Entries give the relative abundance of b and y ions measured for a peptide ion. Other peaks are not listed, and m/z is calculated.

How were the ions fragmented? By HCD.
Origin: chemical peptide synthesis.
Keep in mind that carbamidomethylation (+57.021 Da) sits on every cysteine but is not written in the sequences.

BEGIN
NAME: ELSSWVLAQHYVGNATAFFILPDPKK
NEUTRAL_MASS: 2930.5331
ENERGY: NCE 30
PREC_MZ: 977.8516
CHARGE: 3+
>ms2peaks
147.113 : 69 (y1)
243.134 : 263 (b2)
330.166 : 40 (b3)
372.261 : 999 (y3)
576.296 : 48 (b10(2+))
584.340 : 897 (y5)
603.277 : 49 (b5)
697.424 : 506 (y6)
702.346 : 136 (b6)
707.362 : 69 (b12(2+))
810.508 : 455 (y7)
914.455 : 76 (b17(2+))
957.577 : 548 (y8)
959.515 : 145 (y17(2+))
1014.525 : 66 (b9)
1023.544 : 77 (y18(2+))
1059.062 : 261 (y19(2+))
1104.645 : 385 (y9)
1115.605 : 409 (y20(2+))
1151.584 : 62 (b10)
1165.139 : 218 (y21(2+))
1175.682 : 200 (y10)
1258.178 : 125 (y22(2+))
1276.730 : 181 (y11)
1345.210 : 309 (y24(2+))
1347.767 : 136 (y12)
1413.716 : 155 (b12)
1518.832 : 160 (y14)
END

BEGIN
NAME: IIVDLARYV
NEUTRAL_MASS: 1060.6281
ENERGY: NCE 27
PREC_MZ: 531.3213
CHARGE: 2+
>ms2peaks
118.086 : 131 (y1)
227.175 : 344 (b2)
326.244 : 49 (b3)
437.251 : 40 (y3)
508.288 : 66 (y4)
621.372 : 107 (y5)
736.399 : 290 (y6)
835.467 : 999 (y7)
948.551 : 58 (y8)
END

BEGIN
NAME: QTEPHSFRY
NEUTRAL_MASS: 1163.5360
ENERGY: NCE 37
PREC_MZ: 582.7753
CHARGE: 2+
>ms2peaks
182.081 : 999 (y1)
230.114 : 255 (b2)
355.174 : 136 (y5(2+))
485.251 : 121 (y3)
572.283 : 332 (y4)
709.342 : 209 (y5)
806.394 : 570 (y6)
END

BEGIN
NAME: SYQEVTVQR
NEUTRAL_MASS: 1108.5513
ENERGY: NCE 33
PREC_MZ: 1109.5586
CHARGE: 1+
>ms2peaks
175.119 : 992 (y1)
303.178 : 260 (y2)
379.161 : 385 (b3)
402.246 : 233 (y3)
503.294 : 160 (y4)
508.204 : 999 (b4)
602.362 : 792 (y5)
607.272 : 417 (b5)
708.320 : 360 (b6)
731.405 : 125 (y6)
859.463 : 102 (y7)
END

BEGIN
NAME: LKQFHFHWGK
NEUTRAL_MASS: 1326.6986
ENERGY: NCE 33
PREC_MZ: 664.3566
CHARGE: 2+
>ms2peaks
147.113 : 300 (y1)
204.134 : 741 (y2)
242.186 : 561 (b2)
370.245 : 573 (b3)
390.214 : 999 (y3)
406.204 : 60 (y6(2+))
469.753 : 42 (b7(2+))
527.273 : 656 (y4)
543.767 : 196 (y8(2+))
562.793 : 79 (b8(2+))
591.304 : 94 (b9(2+))
607.815 : 489 (y9(2+))
654.372 : 208 (b5)
674.341 : 486 (y5)
801.441 : 193 (b6)
811.400 : 516 (y6)
938.500 : 325 (b7)
958.468 : 525 (y7)
1086.527 : 402 (y8)
1124.579 : 118 (b8)
1181.600 : 43 (b9)
1214.622 : 28 (y9)
END

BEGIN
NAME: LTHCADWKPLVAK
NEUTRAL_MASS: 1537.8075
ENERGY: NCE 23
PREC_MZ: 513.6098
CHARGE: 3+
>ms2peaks
147.113 : 107 (y1)
215.139 : 166 (b2)
218.150 : 53 (y2)
264.181 : 46 (y5(2+))
352.198 : 63 (b3)
421.268 : 999 (y7(2+))
506.737 : 106 (b8(2+))
527.355 : 449 (y5)
594.316 : 173 (y10(2+))
611.805 : 52 (b10(2+))
661.340 : 81 (b11(2+))
662.845 : 696 (y11(2+))
696.858 : 122 (b12(2+))
698.293 : 646 (b6)
713.369 : 180 (y12(2+))
884.372 : 107 (b7)
END

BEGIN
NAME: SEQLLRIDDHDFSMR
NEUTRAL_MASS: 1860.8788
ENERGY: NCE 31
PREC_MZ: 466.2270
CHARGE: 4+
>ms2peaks
175.119 : 340 (y1)
217.082 : 462 (b2)
306.159 : 57 (y2)
345.140 : 71 (b3)
393.191 : 401 (y3)
396.677 : 461 (y6(2+))
431.200 : 121 (y10(3+))
454.190 : 607 (y7(2+))
468.894 : 230 (y11(3+))
506.589 : 561 (y12(3+))
511.703 : 80 (y8(2+))
535.777 : 23 (b9(2+))
540.260 : 969 (y4)
549.275 : 715 (y13(3+))
568.245 : 85 (y9(2+))
592.290 : 230 (y14(3+))
646.296 : 85 (y10(2+))
655.287 : 999 (y5)
661.820 : 33 (b11(2+))
702.838 : 327 (y11(2+))
759.380 : 217 (y12(2+))
792.346 : 100 (y6)
823.409 : 22 (y13(2+))
907.373 : 56 (y7)
1022.400 : 20 (y8)
END